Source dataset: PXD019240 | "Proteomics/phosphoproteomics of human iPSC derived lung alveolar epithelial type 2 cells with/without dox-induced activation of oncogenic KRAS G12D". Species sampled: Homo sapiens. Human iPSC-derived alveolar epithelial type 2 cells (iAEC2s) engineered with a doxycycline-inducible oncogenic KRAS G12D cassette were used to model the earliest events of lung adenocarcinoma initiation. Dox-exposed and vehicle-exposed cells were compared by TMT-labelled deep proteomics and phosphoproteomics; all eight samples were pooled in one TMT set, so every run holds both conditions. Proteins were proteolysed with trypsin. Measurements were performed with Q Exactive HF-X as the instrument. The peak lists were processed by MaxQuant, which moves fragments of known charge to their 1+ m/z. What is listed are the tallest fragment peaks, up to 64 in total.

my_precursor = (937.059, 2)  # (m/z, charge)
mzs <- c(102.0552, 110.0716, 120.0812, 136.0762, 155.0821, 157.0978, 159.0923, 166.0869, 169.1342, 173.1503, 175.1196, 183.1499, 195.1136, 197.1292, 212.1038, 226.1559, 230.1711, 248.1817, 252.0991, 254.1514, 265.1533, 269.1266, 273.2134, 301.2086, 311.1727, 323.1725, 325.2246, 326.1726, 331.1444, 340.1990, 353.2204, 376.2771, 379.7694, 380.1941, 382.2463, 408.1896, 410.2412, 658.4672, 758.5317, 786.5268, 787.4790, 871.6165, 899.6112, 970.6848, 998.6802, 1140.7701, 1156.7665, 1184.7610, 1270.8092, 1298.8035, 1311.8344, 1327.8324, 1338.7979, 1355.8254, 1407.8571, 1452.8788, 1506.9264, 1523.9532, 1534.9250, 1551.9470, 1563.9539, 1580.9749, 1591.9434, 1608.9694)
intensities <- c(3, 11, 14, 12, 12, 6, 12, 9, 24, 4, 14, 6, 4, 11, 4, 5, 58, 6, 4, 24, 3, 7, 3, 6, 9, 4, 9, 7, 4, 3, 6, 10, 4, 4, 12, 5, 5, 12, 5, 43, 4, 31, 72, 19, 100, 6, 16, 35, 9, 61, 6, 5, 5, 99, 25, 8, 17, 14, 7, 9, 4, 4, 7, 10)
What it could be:
* (tmt)-AK(tmt)QIVWNGPVGVF 0.99
Chemical formula: C84[13C]8H143N19[15N]2O20
Cleavages seen: 12 of 12
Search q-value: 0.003
Protein's organism: Homo sapiens
Observed mass: 1872.103 Da
Peptide ends: one end was not made by the enzyme
Order taken from the database: none
Peaks accounted for:
  166.0869 y1
  265.1533 y2
  301.2086 b1
  658.4672 b2
  786.5268 b3
  899.6112 b4
  998.6802 b5
  1184.7610 b6
  1298.8035 b7
  1355.8254 b8
  1452.8788 b9
  1551.9470 b10
  1608.9694 b11
  1338.7979 b8-NH3
  1534.9250 b10-NH3
  1591.9434 b11-NH3
  273.2134 a1
  758.5317 a3
  871.6165 a4
  970.6848 a5
  1156.7665 a6
  1270.8092 a7
  1327.8324 a8
  1523.9532 a10
  1580.9749 a11
  155.0821 internal GP
  157.0978 internal VG
  169.1342 internal PV-CO
  197.1292 internal PV
  254.1514 internal GPV
  269.1266 internal NGP
  311.1727 internal GPVG
  353.2204 internal PVGV
  120.0812 immonium F
  159.0923 immonium W
  230.1711 tag ion